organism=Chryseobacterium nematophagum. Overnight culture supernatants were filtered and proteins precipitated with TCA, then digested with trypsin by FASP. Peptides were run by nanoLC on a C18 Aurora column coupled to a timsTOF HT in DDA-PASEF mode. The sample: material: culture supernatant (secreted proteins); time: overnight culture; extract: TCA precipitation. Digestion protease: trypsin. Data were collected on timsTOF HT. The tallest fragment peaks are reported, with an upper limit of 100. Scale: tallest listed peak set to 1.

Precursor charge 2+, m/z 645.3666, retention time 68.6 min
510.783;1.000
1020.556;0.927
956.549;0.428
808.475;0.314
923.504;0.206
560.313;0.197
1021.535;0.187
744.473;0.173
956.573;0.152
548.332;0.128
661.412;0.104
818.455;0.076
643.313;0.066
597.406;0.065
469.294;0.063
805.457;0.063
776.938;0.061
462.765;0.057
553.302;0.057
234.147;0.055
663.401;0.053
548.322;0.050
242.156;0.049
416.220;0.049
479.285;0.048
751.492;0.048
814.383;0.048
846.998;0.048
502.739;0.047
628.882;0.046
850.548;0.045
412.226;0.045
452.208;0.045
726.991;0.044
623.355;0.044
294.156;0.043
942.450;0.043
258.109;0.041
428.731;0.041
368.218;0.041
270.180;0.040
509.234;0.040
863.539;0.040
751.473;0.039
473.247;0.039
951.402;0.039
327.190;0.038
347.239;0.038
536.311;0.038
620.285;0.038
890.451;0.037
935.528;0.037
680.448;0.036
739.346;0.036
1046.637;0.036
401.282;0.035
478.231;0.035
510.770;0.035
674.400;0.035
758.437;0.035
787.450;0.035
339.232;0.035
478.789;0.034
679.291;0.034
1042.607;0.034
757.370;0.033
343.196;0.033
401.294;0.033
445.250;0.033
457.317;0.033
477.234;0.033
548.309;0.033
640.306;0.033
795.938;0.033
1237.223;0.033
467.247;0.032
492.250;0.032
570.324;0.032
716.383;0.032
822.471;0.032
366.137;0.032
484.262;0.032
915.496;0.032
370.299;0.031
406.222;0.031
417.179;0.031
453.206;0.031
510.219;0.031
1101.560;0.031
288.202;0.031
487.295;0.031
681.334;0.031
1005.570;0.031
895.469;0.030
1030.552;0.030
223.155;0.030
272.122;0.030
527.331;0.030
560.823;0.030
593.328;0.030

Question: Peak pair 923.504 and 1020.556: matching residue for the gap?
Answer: The residue matching the gap of 97.052 is proline (P), residue mass 97.053.

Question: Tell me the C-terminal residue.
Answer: R, arginine.

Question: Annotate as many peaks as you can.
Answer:
288.20 → y2 +LR
401.28 → y3 +L
548.32 → y4 +M[Oxidation]
661.41 → y5 +L
808.48 → y6 +F
923.50 → y7 +D
1020.56 → y8 +P
510.78 → y8^2
560.31 → y9^2 +V
270.18 → b3 +GIV
597.41 → y5-CH4SO
744.47 → y6-CH4SO
956.55 → y8-CH4SO
487.30 → int(LM[Oxidation]LL)

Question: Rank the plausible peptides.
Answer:
* GIVPDFLM[Oxidation]LLR [0.99]

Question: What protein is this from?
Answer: Chaperone protein HtpG (htpG, A0A3M7TIL3), residues 315 to 325.

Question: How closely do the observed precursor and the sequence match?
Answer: Calculation gives m/z 645.3679, hence an error of -2.1 ppm.